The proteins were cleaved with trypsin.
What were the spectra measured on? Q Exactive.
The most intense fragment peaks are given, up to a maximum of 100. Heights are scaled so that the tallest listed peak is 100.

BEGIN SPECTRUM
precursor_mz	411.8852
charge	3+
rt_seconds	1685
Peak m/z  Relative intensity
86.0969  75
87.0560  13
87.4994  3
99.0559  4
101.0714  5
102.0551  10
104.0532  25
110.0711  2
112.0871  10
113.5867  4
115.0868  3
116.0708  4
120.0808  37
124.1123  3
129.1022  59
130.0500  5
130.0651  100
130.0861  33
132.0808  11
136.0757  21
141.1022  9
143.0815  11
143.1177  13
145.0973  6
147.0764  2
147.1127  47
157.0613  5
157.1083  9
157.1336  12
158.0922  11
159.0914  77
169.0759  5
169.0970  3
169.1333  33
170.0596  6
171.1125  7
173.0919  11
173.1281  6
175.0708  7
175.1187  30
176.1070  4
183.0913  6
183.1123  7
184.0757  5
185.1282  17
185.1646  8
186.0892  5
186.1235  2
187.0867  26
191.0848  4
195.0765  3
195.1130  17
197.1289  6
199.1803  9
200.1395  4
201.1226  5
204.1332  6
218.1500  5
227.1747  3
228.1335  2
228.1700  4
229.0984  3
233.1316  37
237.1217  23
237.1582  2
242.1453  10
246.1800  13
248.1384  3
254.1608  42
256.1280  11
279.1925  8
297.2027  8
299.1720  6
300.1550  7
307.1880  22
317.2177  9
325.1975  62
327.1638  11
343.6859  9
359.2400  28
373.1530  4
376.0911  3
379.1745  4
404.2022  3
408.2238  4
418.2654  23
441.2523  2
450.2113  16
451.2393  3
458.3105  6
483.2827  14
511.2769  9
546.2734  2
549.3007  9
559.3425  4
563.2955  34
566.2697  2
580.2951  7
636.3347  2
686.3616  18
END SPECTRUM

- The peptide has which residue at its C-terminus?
  Lysine, K.

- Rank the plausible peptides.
  - RPAWSSMTAVK, almost certain, 99%

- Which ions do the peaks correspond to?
  104.0532 M immonium
112.0871 R-NH3 immonium
129.1022 y(1)-H2O
130.0861 y(1)-NH3
147.1127 y(1)
159.0914 W immonium
201.1226 y(4)-NH3^2+
228.1700 y(2)-H2O
246.1800 y(2)
254.1608 b(2)
297.2027 a(3)
307.1880 b(3)-H2O
317.2177 y(3)
325.1975 b(3)
418.2654 y(4)
450.2113 b(8)-H2O^2+
483.2827 a(4)
511.2769 b(4)
549.3007 y(5)
580.2951 b(5)-H2O
636.3347 y(6)

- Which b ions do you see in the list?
  b2, b3 and b4.

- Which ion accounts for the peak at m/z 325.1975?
  The peak at m/z 325.1975 is the ion b(3), which here means the first 3 residues (RPA), charge 1+.